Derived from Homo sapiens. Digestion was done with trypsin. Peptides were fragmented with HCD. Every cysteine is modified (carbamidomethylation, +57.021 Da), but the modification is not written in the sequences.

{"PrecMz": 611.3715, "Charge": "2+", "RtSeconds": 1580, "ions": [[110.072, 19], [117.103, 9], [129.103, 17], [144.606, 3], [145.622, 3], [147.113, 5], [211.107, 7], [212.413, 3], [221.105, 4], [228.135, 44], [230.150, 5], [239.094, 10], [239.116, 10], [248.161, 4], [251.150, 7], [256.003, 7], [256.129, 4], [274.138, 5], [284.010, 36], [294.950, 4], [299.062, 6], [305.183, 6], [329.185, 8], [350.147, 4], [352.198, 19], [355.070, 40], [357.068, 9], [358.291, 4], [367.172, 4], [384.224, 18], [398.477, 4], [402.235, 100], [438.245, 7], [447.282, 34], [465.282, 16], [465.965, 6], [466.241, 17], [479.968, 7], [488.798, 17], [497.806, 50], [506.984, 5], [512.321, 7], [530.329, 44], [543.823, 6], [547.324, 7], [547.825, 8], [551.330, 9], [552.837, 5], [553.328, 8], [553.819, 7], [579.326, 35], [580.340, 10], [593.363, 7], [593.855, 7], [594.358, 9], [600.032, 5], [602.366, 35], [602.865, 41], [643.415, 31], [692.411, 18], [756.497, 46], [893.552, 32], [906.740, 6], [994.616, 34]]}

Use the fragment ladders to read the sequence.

The precursor's neutral mass is 1220.728 Da, given m/z 611.3715 and charge 2+.

y series | from C-terminus | start H2O + H+ (19.018):
y1 147.113: +128.095 = K
y2 248.161: +101.048 = T
y3 305.183: +57.022 = G
y4 402.235: +97.052 = P
y5 530.329: +128.094 = K
y6 643.415: +113.086 = L/I
y7 756.497: +113.082 = L/I
y8 893.552: +137.055 = H
Intact peptide (MH+) less the final y ion: 328.18 = a gap of unknown composition

b series from the N-terminal end, starting value H+ (1.007):
b2 228.135: +227.128 = possibly A + R, or L/I + N, or Q + V
b3 329.185: +101.050 = T
b4 466.241: +137.056 = H
b5 579.326: +113.085 = L/I
b6 692.411: +113.085 = L/I

That gives [gap 227.128]THLLKPGTK; these steps do not settle the rest. Read L as L or I.

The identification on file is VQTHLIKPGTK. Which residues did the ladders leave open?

227.128: VQ, 227.127 by calculation
Its calculated mass is 1220.724 Da, and the precursor gives 1220.728.

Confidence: 99%
Fragment assignments:
y4	402.235
y9++	497.806
y7	756.497
b2	228.135
y5	530.329
p-H2O++ iso1	602.865
b5	579.326
p-H2O++	602.366
y8++	447.282
y8	893.552
y6	643.415
H immonium	110.072
int. THL	352.198
b6	692.411
y4-H2O	384.224
y9-H2O++	488.798
b4	466.241
y1-H2O	129.103
int. THLI	465.282
int. TH	239.116
a5	551.330
y10-NH3++	553.328
b3	329.185
a4	438.245
int. HL	251.150
b2-NH3	211.107
y5-H2O	512.321
y3	305.183
y1	147.113
y2-H2O	230.150
y2	248.161
int. QTH	367.172
int. PGT	256.129
int. TH-H2O	221.105